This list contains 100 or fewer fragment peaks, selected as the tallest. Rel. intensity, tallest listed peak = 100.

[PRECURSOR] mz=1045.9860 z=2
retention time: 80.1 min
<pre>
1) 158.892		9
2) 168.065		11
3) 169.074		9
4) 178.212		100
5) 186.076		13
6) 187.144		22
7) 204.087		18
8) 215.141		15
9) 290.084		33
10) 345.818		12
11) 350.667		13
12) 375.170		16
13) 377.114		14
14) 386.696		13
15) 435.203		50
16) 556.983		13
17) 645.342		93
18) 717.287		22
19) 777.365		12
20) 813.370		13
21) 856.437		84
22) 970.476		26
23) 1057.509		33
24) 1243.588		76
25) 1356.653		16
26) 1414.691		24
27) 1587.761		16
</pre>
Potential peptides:
  TIC[Carbamidomethyl]ESSGIWSNPNPIC[Carbamidomethyl]QK, probability 0.99
Chemical formula: C88H139N25O30S2; Theoretical neutral mass: 2089.9561 Da; Matched intensity: 60%; Bond coverage: 9 of 17; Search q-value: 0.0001; Measured neutral mass: 2089.957 Da
Peak annotations: 435.20 = y3, 645.34 = y5, 856.44 = y7, 970.48 = y8, 1057.51 = y9, 1243.59 = y10, 1587.76 = y14, 215.14 = b2, 375.17 = b3, 717.29 = b7-H2O, 187.14 = a2, 377.11 = internal-C[Carbamidomethyl]ES

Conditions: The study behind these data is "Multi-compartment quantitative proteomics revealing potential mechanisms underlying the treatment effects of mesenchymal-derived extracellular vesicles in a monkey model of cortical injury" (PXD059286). Biological source: Macaca mulatta. Experimental condition: material: depleted plasma; health: cortical injury of primary motor cortex; time: 14 days after injury (before second infusion). The digest was prepared with trypsin. Spectra were recorded on Orbitrap Fusion Lumos using HCD fragmentation.